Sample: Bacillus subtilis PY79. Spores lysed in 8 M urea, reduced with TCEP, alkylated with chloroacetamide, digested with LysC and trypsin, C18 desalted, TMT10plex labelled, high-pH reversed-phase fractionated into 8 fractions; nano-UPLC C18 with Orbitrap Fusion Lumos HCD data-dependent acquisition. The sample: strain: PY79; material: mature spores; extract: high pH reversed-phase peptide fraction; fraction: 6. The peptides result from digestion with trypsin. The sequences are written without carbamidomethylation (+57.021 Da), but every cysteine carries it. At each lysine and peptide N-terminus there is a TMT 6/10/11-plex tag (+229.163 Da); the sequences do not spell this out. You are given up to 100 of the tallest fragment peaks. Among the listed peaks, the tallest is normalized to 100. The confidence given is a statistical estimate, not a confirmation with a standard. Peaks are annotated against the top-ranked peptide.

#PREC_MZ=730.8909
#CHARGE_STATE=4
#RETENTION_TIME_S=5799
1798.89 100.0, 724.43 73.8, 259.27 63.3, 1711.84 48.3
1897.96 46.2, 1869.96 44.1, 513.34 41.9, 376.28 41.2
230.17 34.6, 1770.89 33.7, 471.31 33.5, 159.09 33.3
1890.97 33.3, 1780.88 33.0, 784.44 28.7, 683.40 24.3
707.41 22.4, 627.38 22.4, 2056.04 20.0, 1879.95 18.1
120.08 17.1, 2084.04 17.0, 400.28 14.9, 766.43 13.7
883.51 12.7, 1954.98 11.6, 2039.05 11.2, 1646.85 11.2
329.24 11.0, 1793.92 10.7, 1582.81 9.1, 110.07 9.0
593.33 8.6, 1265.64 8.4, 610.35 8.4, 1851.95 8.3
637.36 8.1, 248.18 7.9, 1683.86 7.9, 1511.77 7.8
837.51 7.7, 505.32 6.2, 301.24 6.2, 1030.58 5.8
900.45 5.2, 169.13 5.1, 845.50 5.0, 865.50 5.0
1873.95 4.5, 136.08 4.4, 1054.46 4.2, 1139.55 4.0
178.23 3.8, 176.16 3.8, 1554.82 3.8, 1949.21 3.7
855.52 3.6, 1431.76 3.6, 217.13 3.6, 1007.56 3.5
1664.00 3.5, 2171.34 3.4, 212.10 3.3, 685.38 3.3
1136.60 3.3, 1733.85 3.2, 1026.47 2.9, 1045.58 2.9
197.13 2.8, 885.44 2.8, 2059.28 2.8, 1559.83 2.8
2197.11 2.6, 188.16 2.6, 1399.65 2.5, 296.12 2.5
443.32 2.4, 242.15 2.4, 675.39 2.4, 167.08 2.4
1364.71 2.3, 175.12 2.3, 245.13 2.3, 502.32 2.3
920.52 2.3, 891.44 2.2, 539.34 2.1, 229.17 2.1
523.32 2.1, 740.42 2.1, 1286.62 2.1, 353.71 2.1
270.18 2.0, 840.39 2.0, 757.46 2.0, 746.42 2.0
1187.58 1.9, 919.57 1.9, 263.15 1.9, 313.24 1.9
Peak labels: 376.28 y1+ +K, 513.34 y2+ +H, 627.38 y3+ +N, 724.43 y4+ +P, 242.15 y4+++, 837.51 y5+ +L, 1431.76 y10+, 1559.83 y11+ +Q, 1646.85 y12+ +S, 1793.92 y13+ +F, 1890.97 y14+ +P, 329.24 b1+ +V, 400.28 b2+ +A, 471.31 b3+ +A, 683.40 b5+ +PD, 784.44 b6+ +T, 883.51 b7+ +V, 1030.58 b8+ +F, 1798.89 b15+, 1897.96 b16+ +V, 2084.04 b17+ +W, 2197.11 b18+ +L, 610.35 y3-NH3+, 707.41 y4-NH3+, 1873.95 y14-NH3+, 766.43 b6-H2O+, 865.50 b7-H2O+, 1780.88 b15-H2O+, 1879.95 b16-H2O+, 301.24 a1+, 443.32 a3+, 855.52 a7+, 1770.89 a15+, 1869.96 a16+, 2056.04 a17+, 212.10 internal-PN, 217.13 internal-FP-CO, 245.13 internal-FP, 110.07 immonium H, 120.08 immonium F, 159.09 immonium W, 230.17 whole tag
Best match: VAAPDTVFPFSQAESVWLPNHK and a sodium ion in place of a proton (+21.982 Da), position not fixed by the fragments, fairly confident